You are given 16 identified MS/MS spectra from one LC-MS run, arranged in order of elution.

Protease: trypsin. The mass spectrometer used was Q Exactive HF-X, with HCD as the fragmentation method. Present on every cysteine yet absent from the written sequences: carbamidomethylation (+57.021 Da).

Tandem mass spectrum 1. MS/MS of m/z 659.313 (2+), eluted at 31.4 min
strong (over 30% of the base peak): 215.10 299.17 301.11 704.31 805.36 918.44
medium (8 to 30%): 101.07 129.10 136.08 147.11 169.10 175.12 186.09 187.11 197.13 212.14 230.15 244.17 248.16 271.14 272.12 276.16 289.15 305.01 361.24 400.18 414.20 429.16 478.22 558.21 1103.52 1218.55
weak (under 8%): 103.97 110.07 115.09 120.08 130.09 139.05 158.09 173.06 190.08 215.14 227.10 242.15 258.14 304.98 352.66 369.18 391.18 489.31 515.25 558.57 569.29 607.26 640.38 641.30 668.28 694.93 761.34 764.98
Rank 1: VDGQLTPESDEK
Probability: 99%
Modifications: none | Intensity explained: 71% | Measured neutral mass: 1316.611 Da | Order not fixed by the main ion series: none
Peak labels: {"y1": 147.11, "y2": 276.16, "y3": 391.18, "y4": 478.22, "y5": 607.26, "y6": 704.31, "y6²⁺": 352.66, "y7": 805.36, "y8": 918.44, "y10": 1103.52, "y11": 1218.55, "b2": 215.10, "b3": 272.12, "b4": 400.18, "y1-H2O": 129.10, "y1-NH3": 130.09, "y2-H2O": 258.14, "y9-NH3²⁺": 515.25, "a2": 187.11, "internal-GQ-CO": 158.09, "internal-DG": 173.06, "internal-GQ": 186.09, "internal-LT-H2O": 197.13, "internal-LT": 215.14, "internal-PE": 227.10, "internal-GQL": 299.17, "internal-DGQ": 301.11, "internal-DGQL": 414.20, "internal-PESD": 429.16, "internal-PESDE": 558.21, "immonium Q": 101.07}

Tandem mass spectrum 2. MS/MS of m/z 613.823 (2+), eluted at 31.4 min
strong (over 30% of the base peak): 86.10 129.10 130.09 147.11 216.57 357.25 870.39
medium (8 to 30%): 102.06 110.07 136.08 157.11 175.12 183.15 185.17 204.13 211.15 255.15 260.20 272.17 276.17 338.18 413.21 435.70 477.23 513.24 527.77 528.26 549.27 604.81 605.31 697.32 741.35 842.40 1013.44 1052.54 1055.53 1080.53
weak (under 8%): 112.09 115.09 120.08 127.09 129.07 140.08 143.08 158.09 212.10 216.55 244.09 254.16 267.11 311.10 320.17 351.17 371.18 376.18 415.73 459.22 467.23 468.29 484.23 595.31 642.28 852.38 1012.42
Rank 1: RPGSDVEEPIK
Probability: 98%
Modifications: none | Intensity explained: 57% | Measured neutral mass: 1225.631 Da | Order not fixed by the main ion series: R1-P2, G3-D5, V6-E7
Peak labels: {"y1": 147.11, "y2": 260.20, "y3": 357.25, "b2": 254.16, "b5": 513.24, "b7": 741.35, "b7²⁺": 371.18, "b8": 870.39, "b8²⁺": 435.70, "b9²⁺": 484.23, "b10": 1080.53, "y1-H2O": 129.10, "y1-NH3": 130.09, "y4-H2O": 468.29, "b8-H2O": 852.38, "a8": 842.40, "a10": 1052.54, "prec-NH3²⁺": 605.31, "internal-PI-CO": 183.15, "internal-PI": 211.15, "immonium L/I": 86.10, "immonium E": 102.06, "immonium R-NH3": 112.09}

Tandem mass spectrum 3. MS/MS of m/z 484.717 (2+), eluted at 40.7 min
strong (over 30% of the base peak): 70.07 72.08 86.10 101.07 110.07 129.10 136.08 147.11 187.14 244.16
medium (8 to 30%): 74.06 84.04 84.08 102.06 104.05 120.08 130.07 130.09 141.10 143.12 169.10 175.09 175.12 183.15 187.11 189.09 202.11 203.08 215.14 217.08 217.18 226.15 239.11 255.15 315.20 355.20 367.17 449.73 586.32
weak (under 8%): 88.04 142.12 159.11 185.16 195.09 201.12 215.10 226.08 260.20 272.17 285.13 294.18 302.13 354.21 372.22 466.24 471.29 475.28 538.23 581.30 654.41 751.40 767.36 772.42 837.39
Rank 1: MAEVMMEK
Probability: 95%
Modifications: none | Intensity explained: 25% | Measured neutral mass: 967.419 Da | Order not fixed by the main ion series: E3-V4, M5-E7
Peak labels: {"y1": 147.11, "y4": 538.23, "y7": 837.39, "b2": 203.08, "y1-H2O": 129.10, "y1-NH3": 130.09, "a2": 175.09, "immonium V": 72.08, "immonium E-H2O": 84.04, "immonium K-NH3": 84.08, "immonium E": 102.06, "immonium M": 104.05}

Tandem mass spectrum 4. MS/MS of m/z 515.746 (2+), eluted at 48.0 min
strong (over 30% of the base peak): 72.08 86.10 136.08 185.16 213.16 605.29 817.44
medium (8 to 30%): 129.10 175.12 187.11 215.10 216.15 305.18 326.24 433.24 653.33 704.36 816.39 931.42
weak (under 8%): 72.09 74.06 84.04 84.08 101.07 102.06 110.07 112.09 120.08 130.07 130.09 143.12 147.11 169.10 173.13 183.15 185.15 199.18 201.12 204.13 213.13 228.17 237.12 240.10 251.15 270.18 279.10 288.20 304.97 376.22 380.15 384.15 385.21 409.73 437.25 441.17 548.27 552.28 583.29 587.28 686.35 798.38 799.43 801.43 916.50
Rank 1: VDYTDYVR
Probability: 99%
Modifications: none | Intensity explained: 27% | Measured neutral mass: 1029.477 Da | Order not fixed by the main ion series: Y6-V7
Peak labels: {"y1": 175.12, "y3": 437.25, "y4": 552.28, "y5": 653.33, "y6": 816.39, "y7": 931.42, "b2": 215.10, "y6-H2O": 798.38, "a2": 187.11, "internal-DYT": 380.15, "immonium V": 72.08, "immonium T": 74.06, "immonium R-NH3": 112.09, "immonium Y": 136.08}

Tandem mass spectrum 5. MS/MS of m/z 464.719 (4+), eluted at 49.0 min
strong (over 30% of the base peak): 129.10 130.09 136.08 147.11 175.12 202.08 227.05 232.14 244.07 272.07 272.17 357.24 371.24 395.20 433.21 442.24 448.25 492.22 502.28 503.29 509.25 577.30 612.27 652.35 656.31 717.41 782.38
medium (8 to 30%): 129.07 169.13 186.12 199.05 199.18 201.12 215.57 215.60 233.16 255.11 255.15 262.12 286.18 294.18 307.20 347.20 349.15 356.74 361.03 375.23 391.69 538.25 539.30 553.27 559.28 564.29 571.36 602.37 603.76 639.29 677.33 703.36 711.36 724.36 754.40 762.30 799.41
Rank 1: SNFICAHHAANMMVPR
Probability: 90%
Modifications: only the fixed ones | Intensity explained: 24% | Measured neutral mass: 1854.847 Da | Order not fixed by the main ion series: S1-N2, I4-N11
Peak labels: {"y1": 175.12, "y2": 272.17, "y3": 371.24, "y3²⁺": 186.12, "y4": 502.28, "b2": 202.08, "b3": 349.15, "b11²⁺": 612.27, "y2-NH3": 255.15, "b11-NH3²⁺": 603.76}

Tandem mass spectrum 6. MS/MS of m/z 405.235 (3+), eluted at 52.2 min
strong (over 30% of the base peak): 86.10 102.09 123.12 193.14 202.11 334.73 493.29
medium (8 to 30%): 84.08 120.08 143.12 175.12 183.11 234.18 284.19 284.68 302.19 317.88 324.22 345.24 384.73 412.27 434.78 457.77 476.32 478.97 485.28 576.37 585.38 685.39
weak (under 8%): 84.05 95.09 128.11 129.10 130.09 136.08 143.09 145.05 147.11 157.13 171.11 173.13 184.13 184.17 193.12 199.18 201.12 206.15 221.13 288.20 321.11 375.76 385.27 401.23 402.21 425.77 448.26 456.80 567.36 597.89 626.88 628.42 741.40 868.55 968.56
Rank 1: EVALRDELIR
Probability: 90%
Modifications: none | Intensity explained: 13% | Measured neutral mass: 1212.683 Da | Order not fixed by the main ion series: E1-V2, R5-L8
Peak labels: {"y1": 175.12, "y2": 288.20, "y6²⁺": 401.23, "y7²⁺": 457.77, "y8²⁺": 493.29, "y8-NH3": 968.56, "a2": 201.12, "immonium E-H2O": 84.05, "immonium L/I": 86.10}

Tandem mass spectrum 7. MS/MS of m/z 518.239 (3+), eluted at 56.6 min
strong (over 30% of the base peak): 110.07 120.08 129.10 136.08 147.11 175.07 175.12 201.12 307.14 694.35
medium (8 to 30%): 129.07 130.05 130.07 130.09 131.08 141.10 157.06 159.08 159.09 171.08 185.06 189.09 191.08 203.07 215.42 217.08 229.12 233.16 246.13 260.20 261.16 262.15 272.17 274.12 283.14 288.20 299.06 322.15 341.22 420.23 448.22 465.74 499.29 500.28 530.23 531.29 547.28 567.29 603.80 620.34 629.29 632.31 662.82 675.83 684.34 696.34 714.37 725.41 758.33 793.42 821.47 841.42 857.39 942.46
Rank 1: DSSGFEHVFVGESR
Probability: 99%
Modifications: none | Intensity explained: 36% | Measured neutral mass: 1551.695 Da | Order not fixed by the main ion series: D1-S2, F5-E6, G11-E12
Peak labels: {"y1": 175.12, "y2": 262.15, "y4": 448.22, "y5": 547.28, "y6": 694.35, "y7": 793.42, "y8²⁺": 465.74, "y10²⁺": 603.80, "y11²⁺": 632.31, "y12²⁺": 675.83, "b2": 203.07, "b2-H2O": 185.06, "a2": 175.07, "immonium H": 110.07, "immonium F": 120.08}

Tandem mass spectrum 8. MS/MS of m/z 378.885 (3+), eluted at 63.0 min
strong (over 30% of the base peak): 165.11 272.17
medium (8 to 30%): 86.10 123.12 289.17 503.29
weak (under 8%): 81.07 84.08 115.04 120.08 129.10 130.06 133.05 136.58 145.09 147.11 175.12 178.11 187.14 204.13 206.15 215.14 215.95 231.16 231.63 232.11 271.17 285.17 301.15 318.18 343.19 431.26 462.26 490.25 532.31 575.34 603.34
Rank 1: RWFITINGK
Probability: 90%
Modifications: none | Intensity explained: 16% | Measured neutral mass: 1133.633 Da | Order not fixed by the main ion series: R1-W2
Peak labels: {"y1": 147.11, "y2": 204.13, "y3": 318.18, "y4": 431.26, "y5": 532.31, "b2": 343.19, "b3": 490.25, "b4": 603.34, "y1-H2O": 129.10, "y3-NH3": 301.15, "a3": 462.26, "a4": 575.34, "immonium K-NH3": 84.08, "immonium L/I": 86.10, "immonium F": 120.08}

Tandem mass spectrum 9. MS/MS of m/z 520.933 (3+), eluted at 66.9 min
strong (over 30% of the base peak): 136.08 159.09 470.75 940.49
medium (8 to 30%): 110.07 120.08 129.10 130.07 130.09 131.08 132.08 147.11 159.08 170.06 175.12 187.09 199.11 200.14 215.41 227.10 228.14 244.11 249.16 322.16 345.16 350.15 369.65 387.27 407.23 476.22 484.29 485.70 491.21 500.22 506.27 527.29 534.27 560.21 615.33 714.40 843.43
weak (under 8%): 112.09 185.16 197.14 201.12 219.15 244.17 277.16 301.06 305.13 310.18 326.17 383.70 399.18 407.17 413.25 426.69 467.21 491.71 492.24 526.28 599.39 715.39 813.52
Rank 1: TGWYLPEVAHPYK
Probability: 99%
Modifications: none | Intensity explained: 61% | Measured neutral mass: 1559.777 Da | Order not fixed by the main ion series: T1-G2, A9-H10
Peak labels: {"y1": 147.11, "y2": 310.18, "y3": 407.23, "y5": 615.33, "y6": 714.40, "y7": 843.43, "y8": 940.49, "y8²⁺": 470.75, "y9²⁺": 527.29, "b2": 159.08, "b3": 345.16, "y1-H2O": 129.10, "y1-NH3": 130.09, "y4-H2O": 526.28, "a2": 131.08, "internal-PE-CO": 199.11, "internal-PE": 227.10, "internal-GW": 244.11, "internal-YL-CO": 249.16, "internal-YL": 277.16, "internal-WY-CO": 322.16, "internal-PEV": 326.17, "internal-WY": 350.15, "internal-GWY": 407.17, "internal-PEVAH": 534.27, "immonium H": 110.07, "immonium Y": 136.08, "immonium W": 159.09}

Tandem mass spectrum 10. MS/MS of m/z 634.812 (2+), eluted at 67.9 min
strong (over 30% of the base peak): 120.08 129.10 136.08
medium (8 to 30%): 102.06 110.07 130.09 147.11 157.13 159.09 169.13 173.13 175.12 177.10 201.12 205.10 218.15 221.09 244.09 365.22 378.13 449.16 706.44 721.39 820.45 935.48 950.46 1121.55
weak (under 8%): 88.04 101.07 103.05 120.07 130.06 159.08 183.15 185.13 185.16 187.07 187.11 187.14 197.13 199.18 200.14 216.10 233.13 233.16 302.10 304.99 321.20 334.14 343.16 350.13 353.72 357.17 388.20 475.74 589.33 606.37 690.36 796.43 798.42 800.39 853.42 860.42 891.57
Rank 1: FADDVDQIFAK
Probability: 99%
Modifications: none | Intensity explained: 46% | Measured neutral mass: 1267.609 Da | Order not fixed by the main ion series: A2-D3, Q7-I8
Peak labels: {"y1": 147.11, "y2": 218.15, "y3": 365.22, "y5": 606.37, "y6": 721.39, "y7": 820.45, "y8": 935.48, "y10": 1121.55, "b3": 334.14, "b4": 449.16, "y1-H2O": 129.10, "y1-NH3": 130.09, "y2-H2O": 200.14, "y2-NH3": 201.12, "y5-NH3": 589.33, "internal-ADD": 302.10, "internal-VDQ": 343.16, "internal-DQI": 357.17, "immonium D": 88.04, "immonium Q": 101.07, "immonium F": 120.08}

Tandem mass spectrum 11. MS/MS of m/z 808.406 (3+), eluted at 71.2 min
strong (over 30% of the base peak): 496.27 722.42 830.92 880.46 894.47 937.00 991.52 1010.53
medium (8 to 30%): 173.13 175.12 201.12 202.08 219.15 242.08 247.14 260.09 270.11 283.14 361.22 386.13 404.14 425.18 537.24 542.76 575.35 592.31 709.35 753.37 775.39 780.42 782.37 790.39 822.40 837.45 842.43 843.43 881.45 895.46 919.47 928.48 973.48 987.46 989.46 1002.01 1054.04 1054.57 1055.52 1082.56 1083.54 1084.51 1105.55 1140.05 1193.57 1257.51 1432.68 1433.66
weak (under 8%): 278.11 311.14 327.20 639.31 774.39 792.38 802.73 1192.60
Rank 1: GSDGSFLVRPSQSNPGDFTLSVR
Probability: 99%
Modifications: none | Intensity explained: 66% | Measured neutral mass: 2422.196 Da | Order not fixed by the main ion series: G1-D3, P10-Q12, T19-L20, S21-V22
Peak labels: {"y1": 175.12, "y3": 361.22, "y5": 575.35, "y6": 722.42, "y7": 837.45, "y8": 894.47, "y9": 991.52, "y9²⁺": 496.27, "y10": 1105.55, "y11": 1192.60, "y15²⁺": 830.92, "y16²⁺": 880.46, "y17²⁺": 937.00, "y18²⁺": 1010.53, "y19²⁺": 1054.04, "y20²⁺": 1082.56, "b3": 260.09, "b5": 404.14, "b9": 919.47, "b14": 1432.68, "y15-NH3²⁺": 822.40, "y17-NH3²⁺": 928.48, "y18-NH3²⁺": 1002.01, "b3-H2O": 242.08, "b5-H2O": 386.13, "prec-NH3³⁺": 802.73, "internal-LS-CO": 173.13, "internal-LS": 201.12, "internal-SN": 202.08, "internal-PGD": 270.11}

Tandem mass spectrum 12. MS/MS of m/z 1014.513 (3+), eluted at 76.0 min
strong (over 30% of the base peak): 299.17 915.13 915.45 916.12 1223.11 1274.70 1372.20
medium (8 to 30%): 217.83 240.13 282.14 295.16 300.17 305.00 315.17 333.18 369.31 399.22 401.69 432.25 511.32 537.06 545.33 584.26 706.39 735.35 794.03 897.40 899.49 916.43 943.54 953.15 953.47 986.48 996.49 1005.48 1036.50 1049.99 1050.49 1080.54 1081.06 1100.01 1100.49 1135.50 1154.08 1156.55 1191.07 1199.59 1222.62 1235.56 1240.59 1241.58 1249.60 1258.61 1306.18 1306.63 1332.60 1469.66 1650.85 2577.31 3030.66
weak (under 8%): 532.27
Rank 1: NALPMAHFYLQQTDHPYAPTTVIVEGK
Probability: 90%
Modifications: none | Intensity explained: 47% | Measured neutral mass: 3040.517 Da | Order not fixed by the main ion series: N1-L3, P4-A6, Y9-D14, P16-A18, P19-T21, E25-K27
Peak labels: {"y3": 333.18, "y4": 432.25, "y5": 545.33, "y9": 943.54, "y12": 1274.70, "y13²⁺": 706.39, "y19²⁺": 1080.54, "y20²⁺": 1154.08, "y21²⁺": 1222.62, "y24²⁺": 1372.20, "b3": 299.17, "b7": 735.35, "b18²⁺": 1049.99, "b21²⁺": 1199.59, "y3-H2O": 315.17, "y22-NH3²⁺": 1249.60, "b3-NH3": 282.14, "b17-H2O²⁺": 1005.48, "b21-NH3²⁺": 1191.07, "b22-NH3²⁺": 1240.59, "internal-PMAHF": 584.26, "b18²⁺ 13C": 1050.49, "y21²⁺ 13C": 1223.11}

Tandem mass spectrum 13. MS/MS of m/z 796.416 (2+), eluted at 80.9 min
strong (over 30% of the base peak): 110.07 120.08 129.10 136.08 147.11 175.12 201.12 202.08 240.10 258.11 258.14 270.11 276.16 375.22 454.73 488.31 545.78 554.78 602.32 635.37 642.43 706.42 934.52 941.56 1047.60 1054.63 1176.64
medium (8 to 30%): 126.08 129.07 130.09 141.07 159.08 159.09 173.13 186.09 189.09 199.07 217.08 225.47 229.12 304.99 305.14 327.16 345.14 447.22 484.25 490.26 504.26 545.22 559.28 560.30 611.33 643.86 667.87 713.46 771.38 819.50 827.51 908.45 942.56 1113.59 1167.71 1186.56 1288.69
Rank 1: ASEQELDLAFIVEK
Probability: 99%
Modifications: none | Intensity explained: 42% | Measured neutral mass: 1590.817 Da | Order not fixed by the main ion series: A1-S2, E3-Q4
Peak labels: {"y1": 147.11, "y2": 276.16, "y3": 375.22, "y4": 488.31, "y5": 635.37, "y6": 706.42, "y7": 819.50, "y8": 934.52, "y9": 1047.60, "y10": 1176.64, "b2": 159.08, "b5": 545.22, "y1-H2O": 129.10, "y1-NH3": 130.09, "y2-H2O": 258.14, "y11-H2O²⁺": 643.86, "b2-H2O": 141.07, "b3-H2O": 270.11, "internal-SEQ": 345.14, "internal-DLAF": 447.22, "immonium F": 120.08}

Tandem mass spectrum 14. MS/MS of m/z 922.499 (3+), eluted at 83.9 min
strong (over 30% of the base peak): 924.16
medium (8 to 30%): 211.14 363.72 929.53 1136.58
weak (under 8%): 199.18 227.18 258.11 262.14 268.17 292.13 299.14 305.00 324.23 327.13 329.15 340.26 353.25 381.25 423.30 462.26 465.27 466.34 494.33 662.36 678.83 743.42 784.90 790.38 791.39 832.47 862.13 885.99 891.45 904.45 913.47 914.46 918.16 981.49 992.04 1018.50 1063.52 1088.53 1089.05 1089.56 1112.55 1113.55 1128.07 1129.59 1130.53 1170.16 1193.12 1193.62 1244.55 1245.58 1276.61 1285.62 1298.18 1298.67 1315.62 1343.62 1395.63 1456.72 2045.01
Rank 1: VAPLLPSFDRPAETENVPGISITVDK
Probability: 90%
Modifications: none | Intensity explained: 28% | Measured neutral mass: 2764.475 Da | Order not fixed by the main ion series: V1-A2, P6-V17, G19-I20, S21-I22, T23-V24, D25-K26
Peak labels: {"y2": 262.14, "y4": 462.26, "y6": 662.36, "y8": 832.47, "y9": 929.53, "y9²⁺": 465.27, "y21²⁺": 1136.58, "y22²⁺": 1193.12, "y24²⁺": 1298.18, "b3": 268.17, "b4": 381.25, "b5": 494.33, "y21-NH3²⁺": 1128.07, "a4": 353.25, "a5": 466.34, "internal-PLL": 324.23, "y22²⁺ 13C": 1193.62}

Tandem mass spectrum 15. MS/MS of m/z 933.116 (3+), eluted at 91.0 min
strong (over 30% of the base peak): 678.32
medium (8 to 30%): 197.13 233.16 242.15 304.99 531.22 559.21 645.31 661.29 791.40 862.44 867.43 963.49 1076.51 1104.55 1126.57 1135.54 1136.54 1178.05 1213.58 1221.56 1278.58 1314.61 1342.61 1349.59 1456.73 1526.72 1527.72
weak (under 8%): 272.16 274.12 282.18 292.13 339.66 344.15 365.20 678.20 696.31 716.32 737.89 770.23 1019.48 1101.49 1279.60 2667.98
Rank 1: VAANSGFDVLCHALESYTAIPYNER
Probability: 90%
Modifications: only the fixed ones | Intensity explained: 57% | Measured neutral mass: 2796.326 Da | Order not fixed by the main ion series: V1-A3, G6-H12, L14-E15, P21-R25
Peak labels: {"y5": 678.32, "y5²⁺": 339.66, "y6": 791.40, "y7": 862.44, "y8": 963.49, "y9": 1126.57, "y10": 1213.58, "y13": 1526.72, "y20²⁺": 1178.05, "y21²⁺": 1221.56, "y22²⁺": 1278.58, "b3": 242.15, "b13": 1342.61, "y5-NH3": 661.29, "internal-AIP": 282.18, "internal-SGF": 292.13, "internal-AANS": 344.15, "y13 13C": 1527.72}

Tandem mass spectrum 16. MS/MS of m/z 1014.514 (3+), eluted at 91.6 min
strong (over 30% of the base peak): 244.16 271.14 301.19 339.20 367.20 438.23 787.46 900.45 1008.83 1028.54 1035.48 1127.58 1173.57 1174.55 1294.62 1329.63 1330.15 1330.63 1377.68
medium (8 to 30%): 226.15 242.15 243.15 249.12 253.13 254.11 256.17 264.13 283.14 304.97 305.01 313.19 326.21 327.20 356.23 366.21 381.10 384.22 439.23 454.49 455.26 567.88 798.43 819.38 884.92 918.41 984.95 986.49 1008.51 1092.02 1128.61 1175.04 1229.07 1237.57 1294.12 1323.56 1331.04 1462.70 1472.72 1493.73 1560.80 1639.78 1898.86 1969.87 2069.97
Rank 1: QAAIALQYLTAEEFDSYVKPEEMLGPK
Probability: 99%
Modifications: none | Intensity explained: 64% | Measured neutral mass: 3040.520 Da | Order not fixed by the main ion series: Q1-A3, A11-E12, F14-D15, S16-V18, P20-L24, P26-K27
Peak labels: {"y2": 244.16, "y3": 301.19, "y8": 900.45, "y9": 1028.54, "y12": 1377.68, "y14": 1639.78, "y15²⁺": 884.92, "y17²⁺": 984.95, "y18": 2069.97, "y18²⁺": 1035.48, "y19²⁺": 1092.02, "y20²⁺": 1173.57, "y21²⁺": 1237.57, "y22²⁺": 1294.12, "y23²⁺": 1329.63, "b3": 271.14, "b4": 384.22, "b5": 455.26, "y2-H2O": 226.15, "y21-NH3²⁺": 1229.07, "b3-H2O": 253.13, "b3-NH3": 254.11, "b4-H2O": 366.21, "b4-NH3": 367.20, "b5-NH3": 438.23, "b11-NH3": 1127.58, "a3": 243.15, "prec-H2O³⁺": 1008.51, "prec-NH3³⁺": 1008.83, "internal-LQ": 242.15, "internal-AAI": 256.17, "internal-ALQ": 313.19, "y22²⁺ 13C": 1294.62}